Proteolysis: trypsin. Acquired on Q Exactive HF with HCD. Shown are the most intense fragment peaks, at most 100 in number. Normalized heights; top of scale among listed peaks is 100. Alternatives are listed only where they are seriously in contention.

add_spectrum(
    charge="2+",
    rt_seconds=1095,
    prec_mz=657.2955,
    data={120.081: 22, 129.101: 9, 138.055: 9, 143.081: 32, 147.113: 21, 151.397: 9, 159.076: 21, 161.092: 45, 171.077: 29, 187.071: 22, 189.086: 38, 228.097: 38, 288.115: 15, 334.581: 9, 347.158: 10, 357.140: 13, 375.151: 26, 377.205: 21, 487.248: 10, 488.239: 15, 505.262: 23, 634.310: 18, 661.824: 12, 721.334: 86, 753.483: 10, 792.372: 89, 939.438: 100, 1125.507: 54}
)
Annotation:
y8: 939.438
y7: 792.372
y6: 721.334
y10: 1125.507
a2: 161.092
b3-18: 228.097
b2: 189.086
b2-18: 171.077
b4: 375.151
y4: 505.262
immonium F: 120.081
internal GE: 187.071
internal TG: 159.076
y1: 147.113
y3: 377.205
y5: 634.310
y4-17: 488.239
b4-18: 357.140
a4: 347.158
y4-18: 487.248
y1-18: 129.101
Possible peptides:
1. STGEFASEQTEK (0.99)
Mods: none | Chemical formula: C54H84N14O24 | Precursor mass error: -1.4 ppm | Explained intensity: 88% | Bonds covered: 8 of 11 | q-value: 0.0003 | Precursor neutral mass: 1312.576 Da | Order not shown by the fragments: S1-T2, G3-E4, T10-E11